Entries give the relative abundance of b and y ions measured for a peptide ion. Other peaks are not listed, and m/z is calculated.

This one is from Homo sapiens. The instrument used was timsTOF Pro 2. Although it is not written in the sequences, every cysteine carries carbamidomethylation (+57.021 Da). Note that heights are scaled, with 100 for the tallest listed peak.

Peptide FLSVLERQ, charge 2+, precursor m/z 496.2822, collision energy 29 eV
261.160; 6 "b2"
303.178; 11 "y2"
348.192; 16 "b3"
432.220; 9 "y3"
447.260; 10 "b4"
545.304; 20 "y4"
644.373; 15 "y5"
731.405; 100 "y6"
844.489; 16 "y7"
845.488; 8 "b7"

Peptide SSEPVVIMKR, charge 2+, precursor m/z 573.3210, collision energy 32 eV
434.254; 59 "y3"
547.338; 70 "y4"
599.304; 73 "b6"
646.407; 100 "y5"
745.475; 98 "y6"
842.528; 93 "y7"
971.523; 18 "b9"
971.571; 18 "y8"

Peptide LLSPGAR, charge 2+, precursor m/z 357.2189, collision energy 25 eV
303.178; 19 "y3"
314.207; 23 "b3"
400.230; 50 "y4"
487.262; 100 "y5"
600.346; 37 "y6"

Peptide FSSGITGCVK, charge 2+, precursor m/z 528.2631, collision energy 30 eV
406.212; 9 "y3"
463.233; 9 "y4"
564.281; 100 "y5"
650.314; 35 "b7"
677.365; 34 "y6"
734.387; 9 "y7"
821.419; 52 "y8"
908.451; 68 "y9"

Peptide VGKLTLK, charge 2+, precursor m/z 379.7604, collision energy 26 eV
260.197; 20 "y2"
361.245; 94 "y3"
398.276; 45 "b4"
474.329; 100 "y4"
499.324; 24 "b5"
602.424; 80 "y5"
659.445; 45 "y6"

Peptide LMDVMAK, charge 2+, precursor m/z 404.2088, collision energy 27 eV
218.150; 39 "y2"
349.190; 100 "y3"
360.159; 87 "b3"
448.259; 80 "y4"
563.286; 91 "y5"
694.326; 99 "y6"

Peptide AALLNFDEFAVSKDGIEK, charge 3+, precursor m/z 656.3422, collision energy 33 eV
369.250; 18 "b4"
388.711; 54 "y7²⁺"
561.288; 56 "y5"
630.361; 18 "b6"
669.333; 71 "y12²⁺"
689.383; 54 "y6"
776.415; 100 "y7"
799.888; 69 "y14²⁺"
856.430; 80 "y15²⁺"
875.483; 16 "y8"
946.520; 36 "y9"
948.491; 97 "y17²⁺"
1093.589; 34 "y10"
1337.658; 64 "y12"
1484.727; 18 "y13"

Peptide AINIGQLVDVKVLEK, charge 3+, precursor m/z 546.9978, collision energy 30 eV
276.155; 58 "y2"
299.171; 10 "b3"
389.239; 21 "y3"
465.287; 23 "y8²⁺"
488.308; 32 "y4"
521.829; 56 "y9²⁺"
597.336; 22 "b6"
614.369; 100 "y11²⁺"
616.403; 22 "y5"
670.911; 24 "y12²⁺"
715.471; 56 "y6"
830.498; 45 "y7"
929.567; 37 "y8"
1042.651; 26 "y9"
1227.731; 10 "y11"

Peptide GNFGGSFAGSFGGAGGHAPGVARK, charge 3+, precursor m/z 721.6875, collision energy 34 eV
319.140; 42 "b3"
374.251; 40 "y3"
376.162; 39 "b4"
418.248; 60 "y8²⁺"
433.183; 21 "b5"
475.270; 65 "y10²⁺"
510.789; 43 "y11²⁺"
520.215; 24 "b6"
530.341; 52 "y5"
539.299; 22 "y12²⁺"
567.810; 66 "y13²⁺"
627.394; 42 "y6"
641.344; 59 "y14²⁺"
667.283; 26 "b7"
684.860; 25 "y15²⁺"
698.431; 14 "y7"
713.371; 87 "y16²⁺"
733.316; 45 "b17²⁺"
738.321; 22 "b8"
748.889; 100 "y17²⁺"
822.424; 74 "y18²⁺"
835.490; 27 "y8"
865.940; 42 "y19²⁺"
892.511; 9 "y9"
894.450; 55 "y20²⁺"
922.961; 92 "y21²⁺"
949.533; 22 "y10"
996.495; 42 "y22²⁺"
1029.443; 32 "b11"
1077.591; 21 "y12"
1134.613; 42 "y13"
1143.485; 38 "b13"
1368.713; 9 "y15"

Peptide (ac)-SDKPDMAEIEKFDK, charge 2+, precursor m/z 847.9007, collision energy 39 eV
262.140; 31 "y2"
373.172; 100 "b3"
409.208; 62 "y3"
537.303; 51 "y4"
585.251; 54 "b5"
666.346; 66 "y5"
716.292; 65 "b6"
779.430; 46 "y6"
787.329; 38 "b7"
908.472; 26 "y7"
916.372; 36 "b8"
979.509; 36 "y8"
1029.456; 13 "b9"
1110.550; 13 "y9"
1158.498; 15 "b10"
1225.577; 13 "y10"
1286.593; 39 "b11"
1322.630; 42 "y11"

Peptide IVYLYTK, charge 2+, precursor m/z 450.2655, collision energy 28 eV
213.160; 19 "b2"
248.160; 49 "y2"
376.223; 7 "b3"
411.224; 100 "y3"
489.307; 11 "b4"
524.308; 59 "y4"
652.370; 17 "b5"
687.371; 80 "y5"
786.440; 42 "y6"

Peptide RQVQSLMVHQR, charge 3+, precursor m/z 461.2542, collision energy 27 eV
220.622; 64 "y3²⁺"
300.167; 39 "b5²⁺"
422.229; 79 "b7²⁺"
440.236; 34 "y3"
499.764; 94 "y8²⁺"
512.294; 94 "b4"
539.305; 16 "y4"
540.293; 84 "b9²⁺"
599.326; 100 "b5"
604.322; 63 "b10²⁺"
670.345; 33 "y5"
712.410; 14 "b6"
843.451; 73 "b7"
870.461; 50 "y7"
942.519; 30 "b8"

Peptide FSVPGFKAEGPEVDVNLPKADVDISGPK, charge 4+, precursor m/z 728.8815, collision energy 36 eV
235.108; 88 "b2"
301.187; 44 "y3"
388.219; 51 "y4"
501.303; 15 "y5"
515.282; 13 "y10²⁺"
563.809; 28 "y11²⁺"
677.372; 27 "y13²⁺"
715.398; 14 "y7"
726.906; 100 "y14²⁺"
784.420; 81 "y15²⁺"
830.425; 31 "y8"
901.463; 18 "y9"
947.002; 31 "y18²⁺"
963.493; 14 "b9"
975.513; 17 "y19²⁺"
1075.552; 54 "y21²⁺"
1126.610; 46 "y11"
1213.134; 28 "y23²⁺"
1246.610; 40 "b12"
1353.737; 15 "y13"
1567.833; 14 "y15"

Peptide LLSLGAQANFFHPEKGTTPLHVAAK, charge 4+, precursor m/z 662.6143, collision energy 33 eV
314.207; 40 "b3"
388.255; 93 "y4"
484.313; 84 "b5"
525.314; 40 "y5"
555.350; 40 "b6"
561.835; 78 "y11²⁺"
626.356; 90 "y12²⁺"
638.398; 17 "y6"
735.451; 41 "y7"
836.499; 98 "y8"
890.481; 40 "y16²⁺"
947.502; 41 "y17²⁺"
983.021; 100 "y18²⁺"
994.568; 84 "y10"
1047.050; 98 "y19²⁺"
1122.663; 79 "y11"
1130.597; 19 "b21²⁺"
1348.758; 17 "y13"